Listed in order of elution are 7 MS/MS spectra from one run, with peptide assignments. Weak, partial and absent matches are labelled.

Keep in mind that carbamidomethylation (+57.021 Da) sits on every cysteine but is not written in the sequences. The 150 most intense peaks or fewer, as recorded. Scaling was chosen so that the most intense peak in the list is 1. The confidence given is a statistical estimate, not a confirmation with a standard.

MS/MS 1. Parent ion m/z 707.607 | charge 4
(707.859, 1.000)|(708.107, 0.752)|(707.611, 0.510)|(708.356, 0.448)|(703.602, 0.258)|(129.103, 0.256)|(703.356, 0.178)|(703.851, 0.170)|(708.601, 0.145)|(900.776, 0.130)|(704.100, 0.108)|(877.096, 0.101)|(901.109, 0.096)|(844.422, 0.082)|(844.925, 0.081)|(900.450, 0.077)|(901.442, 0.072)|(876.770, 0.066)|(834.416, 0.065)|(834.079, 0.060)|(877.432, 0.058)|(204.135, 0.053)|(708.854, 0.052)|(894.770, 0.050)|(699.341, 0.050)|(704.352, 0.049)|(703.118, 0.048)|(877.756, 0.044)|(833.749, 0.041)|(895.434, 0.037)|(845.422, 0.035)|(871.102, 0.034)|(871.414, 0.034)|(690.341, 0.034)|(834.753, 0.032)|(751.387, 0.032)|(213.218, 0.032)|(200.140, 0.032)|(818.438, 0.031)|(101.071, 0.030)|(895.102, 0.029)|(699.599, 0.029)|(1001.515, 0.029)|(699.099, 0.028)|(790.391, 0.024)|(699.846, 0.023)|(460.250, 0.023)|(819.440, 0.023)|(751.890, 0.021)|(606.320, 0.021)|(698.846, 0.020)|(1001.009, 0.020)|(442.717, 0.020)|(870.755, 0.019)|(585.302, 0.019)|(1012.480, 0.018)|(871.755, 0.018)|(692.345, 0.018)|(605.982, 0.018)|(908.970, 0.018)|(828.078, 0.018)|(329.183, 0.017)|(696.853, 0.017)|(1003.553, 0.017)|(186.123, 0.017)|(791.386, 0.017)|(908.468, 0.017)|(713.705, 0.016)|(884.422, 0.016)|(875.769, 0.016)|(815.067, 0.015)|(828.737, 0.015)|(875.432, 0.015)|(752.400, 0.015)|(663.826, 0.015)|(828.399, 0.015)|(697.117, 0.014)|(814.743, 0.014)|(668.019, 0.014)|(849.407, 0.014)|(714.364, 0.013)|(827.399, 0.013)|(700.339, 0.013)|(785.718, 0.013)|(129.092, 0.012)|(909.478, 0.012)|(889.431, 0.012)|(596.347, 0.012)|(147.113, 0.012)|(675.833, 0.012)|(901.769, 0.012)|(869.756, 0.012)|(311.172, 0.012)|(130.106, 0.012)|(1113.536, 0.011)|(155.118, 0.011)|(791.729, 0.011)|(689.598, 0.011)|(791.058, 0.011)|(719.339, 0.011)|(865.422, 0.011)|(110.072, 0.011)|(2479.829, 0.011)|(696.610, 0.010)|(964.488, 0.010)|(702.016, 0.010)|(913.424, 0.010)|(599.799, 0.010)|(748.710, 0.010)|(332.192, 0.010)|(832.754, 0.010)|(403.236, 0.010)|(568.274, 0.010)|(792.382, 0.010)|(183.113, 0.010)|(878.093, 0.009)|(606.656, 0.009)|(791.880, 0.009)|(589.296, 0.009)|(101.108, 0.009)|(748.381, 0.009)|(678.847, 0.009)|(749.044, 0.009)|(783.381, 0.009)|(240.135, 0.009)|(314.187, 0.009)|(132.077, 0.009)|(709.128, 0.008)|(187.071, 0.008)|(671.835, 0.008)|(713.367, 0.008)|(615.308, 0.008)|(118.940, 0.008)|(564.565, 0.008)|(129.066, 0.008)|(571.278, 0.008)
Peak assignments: none made
Ranked matches: unidentified
Precursor neutral mass: 2826.399 Da

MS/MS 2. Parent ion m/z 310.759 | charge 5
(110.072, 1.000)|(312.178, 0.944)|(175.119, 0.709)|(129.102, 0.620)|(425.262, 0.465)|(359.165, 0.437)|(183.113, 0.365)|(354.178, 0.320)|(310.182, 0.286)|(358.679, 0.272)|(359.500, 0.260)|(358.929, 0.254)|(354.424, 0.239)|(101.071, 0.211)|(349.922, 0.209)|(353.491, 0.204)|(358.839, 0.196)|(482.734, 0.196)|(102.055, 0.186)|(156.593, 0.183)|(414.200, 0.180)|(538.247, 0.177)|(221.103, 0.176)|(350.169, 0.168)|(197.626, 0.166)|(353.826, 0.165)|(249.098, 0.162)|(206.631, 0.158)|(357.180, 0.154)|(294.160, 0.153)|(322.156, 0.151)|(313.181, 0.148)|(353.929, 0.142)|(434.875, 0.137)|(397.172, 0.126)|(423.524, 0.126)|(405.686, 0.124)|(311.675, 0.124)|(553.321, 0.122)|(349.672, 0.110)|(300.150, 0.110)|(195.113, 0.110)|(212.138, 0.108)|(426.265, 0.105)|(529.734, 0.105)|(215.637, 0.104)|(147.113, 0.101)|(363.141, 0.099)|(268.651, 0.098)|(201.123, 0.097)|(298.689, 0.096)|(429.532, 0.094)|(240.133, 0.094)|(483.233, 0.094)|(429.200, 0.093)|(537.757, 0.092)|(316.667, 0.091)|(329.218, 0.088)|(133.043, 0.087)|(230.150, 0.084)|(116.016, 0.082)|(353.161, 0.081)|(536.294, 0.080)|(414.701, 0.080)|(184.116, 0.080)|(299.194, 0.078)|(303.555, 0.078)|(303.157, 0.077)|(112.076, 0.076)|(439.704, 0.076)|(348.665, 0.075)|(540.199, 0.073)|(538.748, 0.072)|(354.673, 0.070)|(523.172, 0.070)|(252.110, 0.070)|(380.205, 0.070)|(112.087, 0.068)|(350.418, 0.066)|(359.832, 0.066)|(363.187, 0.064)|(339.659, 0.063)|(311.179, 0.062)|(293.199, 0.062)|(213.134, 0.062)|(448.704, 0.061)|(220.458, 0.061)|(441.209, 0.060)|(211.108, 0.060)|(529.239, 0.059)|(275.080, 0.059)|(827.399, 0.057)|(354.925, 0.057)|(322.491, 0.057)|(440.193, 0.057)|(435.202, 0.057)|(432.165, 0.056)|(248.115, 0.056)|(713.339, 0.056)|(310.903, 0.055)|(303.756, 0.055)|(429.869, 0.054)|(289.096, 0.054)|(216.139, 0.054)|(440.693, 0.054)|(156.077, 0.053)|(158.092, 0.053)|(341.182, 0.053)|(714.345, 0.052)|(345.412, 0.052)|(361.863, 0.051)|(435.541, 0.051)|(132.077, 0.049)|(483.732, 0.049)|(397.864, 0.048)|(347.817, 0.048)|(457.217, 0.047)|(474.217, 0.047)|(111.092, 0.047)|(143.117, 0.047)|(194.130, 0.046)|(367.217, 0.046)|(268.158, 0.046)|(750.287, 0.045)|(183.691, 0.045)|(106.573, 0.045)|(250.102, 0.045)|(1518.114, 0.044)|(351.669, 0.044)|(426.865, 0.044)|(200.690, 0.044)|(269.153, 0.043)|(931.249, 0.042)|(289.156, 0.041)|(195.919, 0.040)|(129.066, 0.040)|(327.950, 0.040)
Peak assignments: 175.119 -> y(1) +R; 156.593 -> y(2)^2 +H; 425.262 -> y(3) +L; 213.134 -> y(3)^2; 553.321 -> y(4) +Q; 357.180 -> y(5)^2 +C; 827.399 -> y(6) +N; 414.200 -> y(6)^2; 482.734 -> y(7)^2 +H; 322.156 -> y(7)^3; 397.864 -> y(9)^3 +VQ; 230.150 -> b(2) +TK; 158.092 -> y(1)-17; 536.294 -> y(4)-17; 268.651 -> y(4)-17^2; 348.665 -> y(5)-17^2; 405.686 -> y(6)-17^2; 474.217 -> y(7)-17^2; 538.247 -> y(8)-17^2; 212.138 -> b(2)-18; 106.573 -> b(2)-18^2; 341.182 -> b(3)-18; 540.199 -> internal QHNC; 101.071 -> imm. Q; 102.055 -> imm. E; 110.072 -> imm. H; 112.087 -> imm. R-17; 133.043 -> imm. C(cam); 269.153 -> y(4)-17^2 M+1; 322.491 -> y(7)^3 M+1; 414.701 -> y(6)^2 M+1; 426.265 -> y(3) M+1; 483.233 -> y(7)^2 M+1; 483.732 -> y(7)^2 M+2; 538.748 -> y(8)-17^2 M+1
Ranked matches:
  TKEVQHNCQLHR (near certain)
Formula: C63H104N24O20S | Intensity explained: 32% | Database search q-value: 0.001 | Protein match: PTB domain-containing engulfment adapter protein 1 (GULP1, Q9UBP9) | Location: 86-97 | Precursor neutral mass: 1548.759 Da | Stretches of unproven order: T1-K2, V4-Q5

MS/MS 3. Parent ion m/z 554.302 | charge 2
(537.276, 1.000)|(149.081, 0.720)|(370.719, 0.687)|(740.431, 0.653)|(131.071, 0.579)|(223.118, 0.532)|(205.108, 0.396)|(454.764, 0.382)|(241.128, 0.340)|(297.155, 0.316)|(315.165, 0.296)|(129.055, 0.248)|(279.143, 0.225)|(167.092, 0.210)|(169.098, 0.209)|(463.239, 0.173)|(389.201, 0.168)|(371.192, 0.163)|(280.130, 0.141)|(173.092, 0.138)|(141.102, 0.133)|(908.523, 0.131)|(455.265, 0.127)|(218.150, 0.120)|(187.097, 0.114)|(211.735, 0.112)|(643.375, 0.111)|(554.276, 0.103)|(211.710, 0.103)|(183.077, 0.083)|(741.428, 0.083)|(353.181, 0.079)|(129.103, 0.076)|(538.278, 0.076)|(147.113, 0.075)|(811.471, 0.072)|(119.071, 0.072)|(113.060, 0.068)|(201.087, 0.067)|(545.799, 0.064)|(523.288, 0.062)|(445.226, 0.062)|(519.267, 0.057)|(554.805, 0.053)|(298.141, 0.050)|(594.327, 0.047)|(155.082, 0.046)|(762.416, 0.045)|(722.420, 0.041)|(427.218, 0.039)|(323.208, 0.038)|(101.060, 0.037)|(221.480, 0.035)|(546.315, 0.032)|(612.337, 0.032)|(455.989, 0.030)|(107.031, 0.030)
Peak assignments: none made
Ranked matches: none found
Precursor neutral mass: 1106.589 Da

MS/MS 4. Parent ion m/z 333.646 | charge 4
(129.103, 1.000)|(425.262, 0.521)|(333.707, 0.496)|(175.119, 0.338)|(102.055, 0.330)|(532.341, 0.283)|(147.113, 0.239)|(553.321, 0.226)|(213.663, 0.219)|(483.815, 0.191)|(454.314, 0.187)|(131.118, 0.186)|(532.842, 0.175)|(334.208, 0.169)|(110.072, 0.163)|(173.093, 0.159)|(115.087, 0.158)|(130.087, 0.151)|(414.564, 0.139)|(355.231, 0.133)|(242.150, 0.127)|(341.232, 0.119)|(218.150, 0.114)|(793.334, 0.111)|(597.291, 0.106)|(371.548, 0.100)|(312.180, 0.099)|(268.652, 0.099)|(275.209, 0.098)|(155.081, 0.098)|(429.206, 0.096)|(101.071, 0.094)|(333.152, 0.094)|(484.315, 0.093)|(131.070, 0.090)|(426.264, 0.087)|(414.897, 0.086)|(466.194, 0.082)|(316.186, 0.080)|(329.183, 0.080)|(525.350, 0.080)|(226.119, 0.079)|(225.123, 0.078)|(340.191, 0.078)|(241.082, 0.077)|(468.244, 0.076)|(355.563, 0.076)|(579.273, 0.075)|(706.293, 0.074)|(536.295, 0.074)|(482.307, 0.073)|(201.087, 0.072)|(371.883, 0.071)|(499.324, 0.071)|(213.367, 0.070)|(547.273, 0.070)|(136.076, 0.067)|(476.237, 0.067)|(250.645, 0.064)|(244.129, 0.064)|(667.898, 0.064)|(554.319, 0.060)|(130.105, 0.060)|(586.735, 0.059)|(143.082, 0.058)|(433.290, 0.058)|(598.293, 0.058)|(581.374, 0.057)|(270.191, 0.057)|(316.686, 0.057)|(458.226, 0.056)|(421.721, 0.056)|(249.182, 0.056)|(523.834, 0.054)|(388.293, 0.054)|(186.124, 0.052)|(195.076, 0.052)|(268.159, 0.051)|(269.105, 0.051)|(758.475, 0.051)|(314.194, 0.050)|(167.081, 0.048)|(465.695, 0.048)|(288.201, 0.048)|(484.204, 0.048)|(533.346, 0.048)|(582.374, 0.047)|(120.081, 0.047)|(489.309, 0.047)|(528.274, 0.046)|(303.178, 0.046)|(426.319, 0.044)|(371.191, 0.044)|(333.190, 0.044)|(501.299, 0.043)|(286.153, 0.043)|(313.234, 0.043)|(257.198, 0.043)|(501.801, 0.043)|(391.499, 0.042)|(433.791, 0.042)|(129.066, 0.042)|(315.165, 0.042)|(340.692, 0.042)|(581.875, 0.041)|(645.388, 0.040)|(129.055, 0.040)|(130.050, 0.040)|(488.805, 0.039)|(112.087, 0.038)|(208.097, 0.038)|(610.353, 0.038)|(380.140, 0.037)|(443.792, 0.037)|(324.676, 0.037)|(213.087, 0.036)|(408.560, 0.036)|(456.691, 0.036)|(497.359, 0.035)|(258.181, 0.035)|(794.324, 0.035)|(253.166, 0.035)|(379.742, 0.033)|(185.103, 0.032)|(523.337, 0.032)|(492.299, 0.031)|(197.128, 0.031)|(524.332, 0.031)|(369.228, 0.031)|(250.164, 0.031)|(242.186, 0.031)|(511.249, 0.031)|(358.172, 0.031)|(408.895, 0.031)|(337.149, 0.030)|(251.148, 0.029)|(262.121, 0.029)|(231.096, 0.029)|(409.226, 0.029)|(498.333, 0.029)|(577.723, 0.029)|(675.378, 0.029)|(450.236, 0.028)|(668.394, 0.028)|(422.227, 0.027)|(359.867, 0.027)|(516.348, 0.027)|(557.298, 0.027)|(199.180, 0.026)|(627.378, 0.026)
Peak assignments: none made
Ranked matches: unknown
Precursor neutral mass: 1330.555 Da

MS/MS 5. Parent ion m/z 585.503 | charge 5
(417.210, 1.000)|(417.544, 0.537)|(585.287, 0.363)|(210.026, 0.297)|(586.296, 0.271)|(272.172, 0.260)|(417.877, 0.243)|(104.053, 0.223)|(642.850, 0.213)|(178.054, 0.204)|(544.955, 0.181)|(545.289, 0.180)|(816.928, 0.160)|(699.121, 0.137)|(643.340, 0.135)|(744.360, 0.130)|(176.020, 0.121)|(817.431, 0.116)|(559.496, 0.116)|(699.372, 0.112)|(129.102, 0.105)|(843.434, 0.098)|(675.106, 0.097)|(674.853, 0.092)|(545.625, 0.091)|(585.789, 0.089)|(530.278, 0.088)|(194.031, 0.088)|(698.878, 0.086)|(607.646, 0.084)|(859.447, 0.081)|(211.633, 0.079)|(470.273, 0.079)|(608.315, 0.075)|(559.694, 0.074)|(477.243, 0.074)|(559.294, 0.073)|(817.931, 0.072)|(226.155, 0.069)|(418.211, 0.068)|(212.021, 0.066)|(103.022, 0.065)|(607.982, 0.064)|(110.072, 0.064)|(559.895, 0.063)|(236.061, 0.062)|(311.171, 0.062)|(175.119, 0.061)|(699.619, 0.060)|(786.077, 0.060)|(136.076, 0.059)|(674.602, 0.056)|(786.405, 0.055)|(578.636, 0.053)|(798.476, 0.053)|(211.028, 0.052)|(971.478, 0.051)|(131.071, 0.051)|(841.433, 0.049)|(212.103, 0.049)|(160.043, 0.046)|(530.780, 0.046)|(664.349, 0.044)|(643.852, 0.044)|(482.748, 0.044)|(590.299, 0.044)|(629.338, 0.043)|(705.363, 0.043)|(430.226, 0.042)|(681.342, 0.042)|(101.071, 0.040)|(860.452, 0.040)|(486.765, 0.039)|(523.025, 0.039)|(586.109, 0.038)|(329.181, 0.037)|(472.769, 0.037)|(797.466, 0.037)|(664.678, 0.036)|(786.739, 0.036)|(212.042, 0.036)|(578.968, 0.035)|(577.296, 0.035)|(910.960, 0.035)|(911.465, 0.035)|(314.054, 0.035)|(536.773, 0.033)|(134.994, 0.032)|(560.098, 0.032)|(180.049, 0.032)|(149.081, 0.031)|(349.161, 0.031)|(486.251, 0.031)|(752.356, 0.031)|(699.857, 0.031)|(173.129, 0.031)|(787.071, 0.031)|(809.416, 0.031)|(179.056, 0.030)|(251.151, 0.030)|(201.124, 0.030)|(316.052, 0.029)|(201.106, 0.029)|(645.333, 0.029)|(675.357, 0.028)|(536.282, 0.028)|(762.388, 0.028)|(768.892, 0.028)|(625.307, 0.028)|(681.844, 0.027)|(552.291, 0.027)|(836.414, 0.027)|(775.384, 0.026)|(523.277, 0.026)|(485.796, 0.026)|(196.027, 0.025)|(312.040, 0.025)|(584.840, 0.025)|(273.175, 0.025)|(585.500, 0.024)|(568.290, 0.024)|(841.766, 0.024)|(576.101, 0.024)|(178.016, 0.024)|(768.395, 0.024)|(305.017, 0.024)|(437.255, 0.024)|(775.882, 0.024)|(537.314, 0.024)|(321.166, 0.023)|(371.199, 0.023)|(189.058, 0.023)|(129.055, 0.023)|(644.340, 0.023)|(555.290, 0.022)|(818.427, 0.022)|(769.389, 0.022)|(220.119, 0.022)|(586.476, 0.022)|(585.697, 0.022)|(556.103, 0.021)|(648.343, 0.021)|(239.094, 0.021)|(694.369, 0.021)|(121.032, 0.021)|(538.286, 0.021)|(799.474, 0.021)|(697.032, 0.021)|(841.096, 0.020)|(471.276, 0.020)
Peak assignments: 175.119 -> y(1) +R; 272.172 -> y(2) +P; 530.278 -> y(10)^2; 642.850 -> y(12)^2 +PK; 768.395 -> y(15)^2 +GGH; 816.928 -> y(16)^2 +P; 544.955 -> y(16)^3; 578.636 -> y(17)^3 +T; 910.960 -> y(18)^2 +S; 607.646 -> y(18)^3; 645.333 -> y(19)^3 +L; 664.349 -> y(20)^3 +G; 786.077 -> y(25)^3; 559.294 -> y(30)^5; 568.290 -> b(6); 836.414 -> b(10); 552.291 -> b(13)^2 +PGL; 201.106 -> a(2); 585.500 -> parent^5; 212.103 -> internal PGG; 349.161 -> internal PGGH; 104.053 -> imm. M; 110.072 -> imm. H; 273.175 -> y(2) M+1; 530.780 -> y(10)^2 M+1; 545.289 -> y(16)^3 M+1; 545.625 -> y(16)^3 M+2; 559.496 -> y(30)^5 M+1; 559.694 -> y(30)^5 M+2; 559.895 -> y(30)^5 M+3; 578.968 -> y(17)^3 M+1; 585.697 -> parent^5 M+1; 607.982 -> y(18)^3 M+1; 608.315 -> y(18)^3 M+2; 664.678 -> y(20)^3 M+1; 768.892 -> y(15)^2 M+1; 769.389 -> y(15)^2 M+2; 786.405 -> y(25)^3 M+1; 786.739 -> y(25)^3 M+2; 787.071 -> y(25)^3 M+3; 817.431 -> y(16)^2 M+1; 817.931 -> y(16)^2 M+2; 818.427 -> y(16)^2 M+3; 911.465 -> y(18)^2 M+1
Ranked matches:
  MPGGPKPGGGPGLSTPGGHPKPPHRGGGEPR (very likely)
Formula: C126H199N43O36S | Intensity explained: 30% | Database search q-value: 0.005 | Protein match: Splicing factor, proline- and glutamine-rich (SFPQ, P23246) | Location: 212-242 | Precursor neutral mass: 2922.479 Da | Stretches of unproven order: P2-K6, P7-G10, G17-H19, P20-K21, P22-E29

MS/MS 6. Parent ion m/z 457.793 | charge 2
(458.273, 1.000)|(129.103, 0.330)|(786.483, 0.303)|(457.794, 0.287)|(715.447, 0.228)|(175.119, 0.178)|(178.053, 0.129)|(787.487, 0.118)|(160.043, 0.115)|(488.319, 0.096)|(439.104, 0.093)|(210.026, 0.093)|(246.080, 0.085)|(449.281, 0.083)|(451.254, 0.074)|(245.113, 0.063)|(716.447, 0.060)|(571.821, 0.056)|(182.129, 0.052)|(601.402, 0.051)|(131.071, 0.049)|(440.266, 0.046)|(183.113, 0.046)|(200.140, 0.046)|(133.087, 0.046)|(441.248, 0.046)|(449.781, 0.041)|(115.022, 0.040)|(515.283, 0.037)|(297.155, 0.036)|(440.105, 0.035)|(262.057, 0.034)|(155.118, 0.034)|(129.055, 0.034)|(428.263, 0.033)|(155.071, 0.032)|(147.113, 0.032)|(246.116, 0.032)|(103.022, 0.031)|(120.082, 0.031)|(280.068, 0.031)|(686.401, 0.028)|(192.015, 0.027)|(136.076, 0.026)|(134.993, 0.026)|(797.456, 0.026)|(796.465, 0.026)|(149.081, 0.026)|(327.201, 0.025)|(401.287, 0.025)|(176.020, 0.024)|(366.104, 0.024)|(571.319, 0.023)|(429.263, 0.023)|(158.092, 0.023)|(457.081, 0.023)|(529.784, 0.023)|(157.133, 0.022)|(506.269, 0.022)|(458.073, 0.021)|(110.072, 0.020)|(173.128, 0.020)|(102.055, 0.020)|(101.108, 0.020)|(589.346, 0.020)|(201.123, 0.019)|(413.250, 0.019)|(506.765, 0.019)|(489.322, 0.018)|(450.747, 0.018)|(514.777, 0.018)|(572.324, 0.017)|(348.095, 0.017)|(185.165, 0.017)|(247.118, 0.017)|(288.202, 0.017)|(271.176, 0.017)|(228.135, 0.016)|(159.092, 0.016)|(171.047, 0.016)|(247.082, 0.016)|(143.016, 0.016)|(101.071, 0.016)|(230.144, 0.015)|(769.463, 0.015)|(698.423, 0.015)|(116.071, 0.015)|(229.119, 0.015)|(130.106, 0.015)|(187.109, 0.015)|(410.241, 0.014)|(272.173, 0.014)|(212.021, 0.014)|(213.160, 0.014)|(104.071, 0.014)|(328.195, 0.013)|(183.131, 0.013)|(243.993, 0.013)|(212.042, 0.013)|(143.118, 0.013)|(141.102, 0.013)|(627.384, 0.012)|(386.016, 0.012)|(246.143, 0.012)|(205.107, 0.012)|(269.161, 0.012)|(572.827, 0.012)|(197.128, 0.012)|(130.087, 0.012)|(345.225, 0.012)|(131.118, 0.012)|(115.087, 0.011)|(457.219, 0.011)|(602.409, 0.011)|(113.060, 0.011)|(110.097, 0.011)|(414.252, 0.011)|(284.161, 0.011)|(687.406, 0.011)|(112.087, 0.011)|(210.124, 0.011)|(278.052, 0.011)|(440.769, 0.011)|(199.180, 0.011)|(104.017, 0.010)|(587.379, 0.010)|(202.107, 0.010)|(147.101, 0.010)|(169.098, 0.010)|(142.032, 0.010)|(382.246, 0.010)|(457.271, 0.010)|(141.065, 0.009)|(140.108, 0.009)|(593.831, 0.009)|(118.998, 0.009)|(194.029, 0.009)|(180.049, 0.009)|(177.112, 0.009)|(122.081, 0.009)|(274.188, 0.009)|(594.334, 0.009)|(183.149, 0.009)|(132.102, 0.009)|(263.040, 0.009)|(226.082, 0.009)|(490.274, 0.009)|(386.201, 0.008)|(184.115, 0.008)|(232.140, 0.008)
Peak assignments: none made
Ranked matches: unidentified
Precursor neutral mass: 913.571 Da

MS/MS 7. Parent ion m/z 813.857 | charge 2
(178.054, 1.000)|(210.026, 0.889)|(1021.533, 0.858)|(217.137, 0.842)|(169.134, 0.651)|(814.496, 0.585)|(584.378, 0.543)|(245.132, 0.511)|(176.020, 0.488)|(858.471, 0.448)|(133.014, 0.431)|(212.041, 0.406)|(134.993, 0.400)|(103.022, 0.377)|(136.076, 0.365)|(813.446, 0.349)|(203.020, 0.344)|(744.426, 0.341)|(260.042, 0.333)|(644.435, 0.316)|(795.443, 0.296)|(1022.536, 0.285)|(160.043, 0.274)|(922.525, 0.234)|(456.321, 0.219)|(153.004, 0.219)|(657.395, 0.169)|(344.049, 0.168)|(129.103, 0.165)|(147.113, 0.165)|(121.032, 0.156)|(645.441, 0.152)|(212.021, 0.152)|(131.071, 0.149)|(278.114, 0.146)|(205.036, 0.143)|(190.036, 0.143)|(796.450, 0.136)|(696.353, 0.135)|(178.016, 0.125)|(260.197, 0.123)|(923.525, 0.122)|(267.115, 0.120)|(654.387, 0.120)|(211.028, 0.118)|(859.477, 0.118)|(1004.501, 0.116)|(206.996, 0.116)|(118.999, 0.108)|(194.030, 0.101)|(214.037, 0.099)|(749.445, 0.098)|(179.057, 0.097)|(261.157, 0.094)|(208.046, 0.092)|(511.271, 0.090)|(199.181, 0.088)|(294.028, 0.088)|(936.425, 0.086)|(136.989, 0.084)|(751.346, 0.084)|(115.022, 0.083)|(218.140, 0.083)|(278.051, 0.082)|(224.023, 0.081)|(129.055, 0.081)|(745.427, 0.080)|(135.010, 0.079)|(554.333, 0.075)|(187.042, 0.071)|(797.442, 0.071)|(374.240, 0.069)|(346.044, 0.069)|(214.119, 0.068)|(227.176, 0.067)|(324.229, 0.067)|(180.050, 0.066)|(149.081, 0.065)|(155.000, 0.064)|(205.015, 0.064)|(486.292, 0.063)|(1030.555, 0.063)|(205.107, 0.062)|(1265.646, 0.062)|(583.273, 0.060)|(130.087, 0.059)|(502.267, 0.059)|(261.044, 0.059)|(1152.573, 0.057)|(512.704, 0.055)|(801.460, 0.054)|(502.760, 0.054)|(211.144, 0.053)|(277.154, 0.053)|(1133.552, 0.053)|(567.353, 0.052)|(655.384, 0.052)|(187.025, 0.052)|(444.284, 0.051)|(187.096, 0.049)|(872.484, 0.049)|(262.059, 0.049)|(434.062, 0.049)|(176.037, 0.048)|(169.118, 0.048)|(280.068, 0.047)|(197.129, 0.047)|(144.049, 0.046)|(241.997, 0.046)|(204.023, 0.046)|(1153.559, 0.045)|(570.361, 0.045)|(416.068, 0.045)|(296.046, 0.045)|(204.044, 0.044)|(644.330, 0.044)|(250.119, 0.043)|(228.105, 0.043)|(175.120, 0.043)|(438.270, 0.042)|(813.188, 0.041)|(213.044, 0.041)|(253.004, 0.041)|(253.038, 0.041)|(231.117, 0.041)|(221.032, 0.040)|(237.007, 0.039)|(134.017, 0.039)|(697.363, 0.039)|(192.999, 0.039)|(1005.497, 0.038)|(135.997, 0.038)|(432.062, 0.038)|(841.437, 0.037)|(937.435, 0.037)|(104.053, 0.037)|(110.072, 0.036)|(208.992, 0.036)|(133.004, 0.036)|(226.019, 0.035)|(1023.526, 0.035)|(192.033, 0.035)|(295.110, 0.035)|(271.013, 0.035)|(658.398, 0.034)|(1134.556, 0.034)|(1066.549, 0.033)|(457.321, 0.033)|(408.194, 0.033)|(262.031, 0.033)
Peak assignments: none made
Ranked matches: no peptide assigned
Precursor neutral mass: 1625.699 Da

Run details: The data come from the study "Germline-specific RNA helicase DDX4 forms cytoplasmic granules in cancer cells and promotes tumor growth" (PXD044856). The sample was taken from Homo sapiens. The study examines the germline-specific RNA helicase DDX4, which forms cytoplasmic ribonucleoprotein granules in tumors, and identifies its interacting proteins. DDX4 was immunoprecipitated in duplicate and compared with a control IgG immunoprecipitation, followed by LC-MS/MS. Conditions of this sample: treatment: anti-DDX4 immunoprecipitation; extract: immunoprecipitate. Enzymatic digestion was performed using trypsin. Instrument = LTQ Orbitrap Elite; fragmentation = HCD.